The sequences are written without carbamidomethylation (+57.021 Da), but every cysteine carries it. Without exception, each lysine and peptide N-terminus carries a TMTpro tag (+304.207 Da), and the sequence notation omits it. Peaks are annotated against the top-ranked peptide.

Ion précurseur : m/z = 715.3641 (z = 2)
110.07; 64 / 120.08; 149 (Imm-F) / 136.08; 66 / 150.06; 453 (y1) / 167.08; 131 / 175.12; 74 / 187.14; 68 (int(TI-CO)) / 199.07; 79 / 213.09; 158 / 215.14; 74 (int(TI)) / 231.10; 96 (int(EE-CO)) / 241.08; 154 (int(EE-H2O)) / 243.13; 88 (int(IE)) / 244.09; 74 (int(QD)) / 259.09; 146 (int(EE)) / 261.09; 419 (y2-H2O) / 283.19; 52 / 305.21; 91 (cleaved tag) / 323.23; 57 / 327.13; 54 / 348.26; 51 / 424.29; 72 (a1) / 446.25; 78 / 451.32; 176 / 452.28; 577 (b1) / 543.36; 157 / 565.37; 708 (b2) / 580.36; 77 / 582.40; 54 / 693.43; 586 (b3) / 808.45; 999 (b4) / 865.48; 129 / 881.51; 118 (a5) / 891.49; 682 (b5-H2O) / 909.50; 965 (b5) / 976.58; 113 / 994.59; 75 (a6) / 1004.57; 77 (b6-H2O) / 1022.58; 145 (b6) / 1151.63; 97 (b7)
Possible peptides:
1. FLQDTIEEM - 99%
Molecular formula: C57[13C]7H101N11[15N]2O21S
Calculated monoisotopic mass: 1428.7131 Da
Matched intensity: 81%
Protein match: Mitochondrial proton/calcium exchanger protein (Letm1, Q5XIN6)
Residues: 262-270
Order taken from the database: none

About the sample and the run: organism=Rattus norvegicus. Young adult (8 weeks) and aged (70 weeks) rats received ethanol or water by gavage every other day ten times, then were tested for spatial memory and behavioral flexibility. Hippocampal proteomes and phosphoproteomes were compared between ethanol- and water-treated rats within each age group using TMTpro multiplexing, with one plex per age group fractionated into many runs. Sample details: material: hippocampus; time: aged (70 weeks old at start); tmt mix: ethanol gavage and water gavage rats; fraction: 19. Proteins were proteolysed with trypsin. The data come from Q Exactive HF.